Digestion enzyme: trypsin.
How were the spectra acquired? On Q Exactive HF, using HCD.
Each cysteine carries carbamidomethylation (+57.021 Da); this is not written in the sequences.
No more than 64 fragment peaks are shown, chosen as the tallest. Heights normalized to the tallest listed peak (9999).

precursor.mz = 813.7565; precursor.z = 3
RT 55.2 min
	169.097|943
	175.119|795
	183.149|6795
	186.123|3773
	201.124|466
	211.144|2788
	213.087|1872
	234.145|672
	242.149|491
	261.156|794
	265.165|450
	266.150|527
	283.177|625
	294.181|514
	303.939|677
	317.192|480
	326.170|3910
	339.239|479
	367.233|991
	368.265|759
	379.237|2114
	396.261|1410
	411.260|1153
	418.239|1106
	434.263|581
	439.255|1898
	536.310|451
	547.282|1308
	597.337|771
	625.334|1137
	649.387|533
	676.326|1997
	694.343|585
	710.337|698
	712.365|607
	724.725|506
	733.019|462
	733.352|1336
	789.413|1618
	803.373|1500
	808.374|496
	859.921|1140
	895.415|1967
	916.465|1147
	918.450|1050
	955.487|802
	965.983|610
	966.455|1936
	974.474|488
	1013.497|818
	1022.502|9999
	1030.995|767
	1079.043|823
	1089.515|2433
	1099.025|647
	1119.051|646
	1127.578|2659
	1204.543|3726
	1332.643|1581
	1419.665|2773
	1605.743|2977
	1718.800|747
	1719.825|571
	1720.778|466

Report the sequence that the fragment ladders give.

Neutral precursor mass: 2438.248 Da, from m/z 813.7565 at charge 3+.

y ladder, starting at 19.018 for water plus a proton, read from the C-terminus:
y1 175.119: +156.101 = R
y3 317.192: +142.073 = a mass that would fit A + A
y4 418.239: +101.047 = T
y5 547.282: +129.043 = E
y6 676.326: +129.044 = E
y7 789.413: +113.087 = L/I
y8 918.450: +129.037 = E
y10 1089.515: +171.065 = a gap that fits G + N (order open)
y11 1204.543: +115.028 = D
y12 1332.643: +128.100 = K
y13 1419.665: +87.022 = S
y14 1605.743: +186.078 = W
Gap between the last y ion and the whole peptide (MH+): 833.51 = an unresolved gap

With a proton (1.007) as the starting point, the b ladder from the N-terminus reads:
b2 186.123: +185.116 = a gap that fits G + K (order open)
b3 283.177: +97.054 = P
b4 396.261: +113.084 = L/I

Given the precursor mass, the b ion at 396.261 and the y ion at 1605.743 break bonds that are 438.26 apart: an unresolved gap

That gives [185.116 Da]PL[438.26 Da]WSKD[171.065 Da]ELEET[142.073 Da]R; these steps do not settle the rest. Any L could be I.

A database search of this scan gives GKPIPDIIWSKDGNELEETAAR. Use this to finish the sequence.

185.116 = GK (calculated 185.116)
438.26 = PDII (calculated 438.248)
171.065 = GN (calculated 171.064)
142.073 = AA (calculated 142.074)
Whole peptide: calculated 2438.244 Da, measured 2438.248.

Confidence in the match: 99%
Matched peaks: b2-NH3 at 169.097 | y1 at 175.119 | int(PI-CO) at 183.149 | b2 at 186.123 | int(PI) at 211.144 | int(PD) at 213.087 | b3-H2O at 265.165 | b3-NH3 at 266.150 | b3 at 283.177 | y3 at 317.192 | int(IPD) at 326.170 | int(KPI) at 339.239 | a4 at 368.265 | b4-NH3 at 379.237 | b4 at 396.261 | y4 at 418.239 | int(IPDI) at 439.255 | int(PIPDI) at 536.310 | y5 at 547.282 | int(PDIIW) at 625.334 | int(PIPDII) at 649.387 | y6 at 676.326 | y13(2+) at 710.337 | int(PDIIWS) at 712.365 | y7 at 789.413 | y14(2+) at 803.373 | y15(2+) at 859.921 | y16(2+) at 916.465 | y8 at 918.450 | y18-H2O(2+) at 1013.497 | y18(2+) at 1022.502 | y19(2+) at 1079.043 | y10 at 1089.515 | y20-NH3(2+) at 1119.051 | y20(2+) at 1127.578 | y11 at 1204.543 | y12 at 1332.643 | y13 at 1419.665 | y14 at 1605.743